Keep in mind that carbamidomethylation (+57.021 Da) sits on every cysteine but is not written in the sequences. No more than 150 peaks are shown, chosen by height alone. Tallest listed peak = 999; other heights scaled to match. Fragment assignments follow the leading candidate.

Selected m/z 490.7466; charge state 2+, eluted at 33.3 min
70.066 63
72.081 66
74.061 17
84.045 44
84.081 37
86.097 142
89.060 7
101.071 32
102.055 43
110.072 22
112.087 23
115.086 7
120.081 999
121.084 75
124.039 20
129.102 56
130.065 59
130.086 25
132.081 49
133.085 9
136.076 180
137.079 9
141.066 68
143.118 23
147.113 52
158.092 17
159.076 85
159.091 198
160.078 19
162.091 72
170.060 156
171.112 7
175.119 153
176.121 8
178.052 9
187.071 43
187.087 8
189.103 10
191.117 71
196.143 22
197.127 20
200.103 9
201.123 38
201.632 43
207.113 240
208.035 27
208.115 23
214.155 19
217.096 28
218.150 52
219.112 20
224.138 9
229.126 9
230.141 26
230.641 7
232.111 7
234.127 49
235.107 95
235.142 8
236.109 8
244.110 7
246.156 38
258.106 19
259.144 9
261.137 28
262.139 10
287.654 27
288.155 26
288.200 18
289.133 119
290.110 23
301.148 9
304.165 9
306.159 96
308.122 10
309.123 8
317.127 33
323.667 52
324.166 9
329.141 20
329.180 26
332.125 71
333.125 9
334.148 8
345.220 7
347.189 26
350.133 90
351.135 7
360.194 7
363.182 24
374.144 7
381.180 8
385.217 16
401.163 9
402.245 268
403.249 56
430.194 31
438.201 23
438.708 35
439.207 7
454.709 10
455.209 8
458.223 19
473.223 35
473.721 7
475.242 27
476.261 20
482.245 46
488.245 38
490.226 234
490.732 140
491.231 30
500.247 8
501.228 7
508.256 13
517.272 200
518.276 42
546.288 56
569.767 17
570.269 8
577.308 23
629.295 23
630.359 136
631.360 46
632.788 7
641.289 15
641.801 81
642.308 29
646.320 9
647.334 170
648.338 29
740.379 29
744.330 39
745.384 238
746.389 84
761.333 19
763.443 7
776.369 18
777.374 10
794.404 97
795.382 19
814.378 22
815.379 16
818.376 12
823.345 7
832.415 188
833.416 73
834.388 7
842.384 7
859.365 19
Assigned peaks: 147.113 -> y1 +K | 218.150 -> y2 +A | 347.189 -> y3 +E | 546.288 -> y5 +AQ | 647.334 -> y6 +T | 794.404 -> y7 +F | 129.102 -> y1-H2O | 130.086 -> y1-NH3 | 201.123 -> y2-NH3 | 329.180 -> y3-H2O | 458.223 -> y4-NH3 | 229.126 -> y4-H2O^2 | 306.159 -> a2 | 301.148 -> internal-TAQ | 430.194 -> internal-TAQE | 74.061 -> imm(T) | 84.045 -> imm(E-H2O) | 84.081 -> imm(K-NH3) | 101.071 -> imm(Q) | 102.055 -> imm(E) | 120.081 -> imm(F) | 159.091 -> imm(W) | 121.084 -> imm(F) iso1 | 648.338 -> y6 iso1
Call: WFTAQEAK
How sure: confident, 99%
Modified residues: none
Chemical formula: C46H65N11O13
Calculated mass: 979.4763 Da
Explained intensity: 30%
Bond coverage: 6 of 7
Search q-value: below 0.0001
Source protein: ATP-dependent Clp protease proteolytic subunit (clpP, A0A9R0UC01)
Stretches of unproven order: A4-Q5
Apparently also in the isolation window: FSDLDGVAR, 2+, precursor 490.25. Ions: 175.119 -> y1 | 235.107 -> b2 | 246.156 -> y2 | 350.133 -> b3 | 402.245 -> y4 | 517.272 -> y5 | 630.359 -> y6 | 745.384 -> y7 | 832.415 -> y8

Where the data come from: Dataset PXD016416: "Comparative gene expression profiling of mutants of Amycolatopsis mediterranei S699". The sample originates from Amycolatopsis mediterranei S699. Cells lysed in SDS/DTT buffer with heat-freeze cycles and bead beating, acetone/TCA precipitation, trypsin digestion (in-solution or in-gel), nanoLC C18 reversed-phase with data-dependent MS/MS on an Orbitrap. The sample: material: cells. Digestion enzyme: trypsin. Note that the instrument was Q Exactive.